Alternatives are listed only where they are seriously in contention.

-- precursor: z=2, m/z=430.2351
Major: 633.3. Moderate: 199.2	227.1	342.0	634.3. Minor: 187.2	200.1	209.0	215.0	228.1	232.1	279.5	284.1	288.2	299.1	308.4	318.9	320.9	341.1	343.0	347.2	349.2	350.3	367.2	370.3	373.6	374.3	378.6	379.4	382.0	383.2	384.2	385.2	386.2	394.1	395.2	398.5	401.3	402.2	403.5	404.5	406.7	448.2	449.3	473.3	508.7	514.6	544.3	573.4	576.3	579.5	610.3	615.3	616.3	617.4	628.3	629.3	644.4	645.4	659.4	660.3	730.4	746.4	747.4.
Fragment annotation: 199.2 = a2, 227.1 = b2, 232.1 = y2, 284.1 = b3, 347.2 = y3, 384.2 = a4, 395.2 = b4-NH3, 448.2 = y4, 449.3 = y4 M+1, 576.3 = y5, 615.3 = y6-H2O, 628.3 = b6, 629.3 = b6 M+1, 633.3 = y6, 634.3 = y6 M+1, 746.4 = y7, 747.4 = y7 M+1
Sequence: LLGQTDGR
Confidence: 0.99
Not ruled out: none in contention
Modified residues: none | Precursor mass error: -0.3 ppm | Intensity explained: 62% | Bonds covered: 6 of 7

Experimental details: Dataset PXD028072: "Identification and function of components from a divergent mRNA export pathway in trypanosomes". In terms of species, the sample is from Trypanosoma cruzi Dm28c. The sample: strain: Dm28c; treatment: pull-down bait TcSub2. For digestion, trypsin was used. The measurements were made on LTQ Orbitrap XL ETD. Fragments were measured at unit resolution, so match them within 0.5 m/z.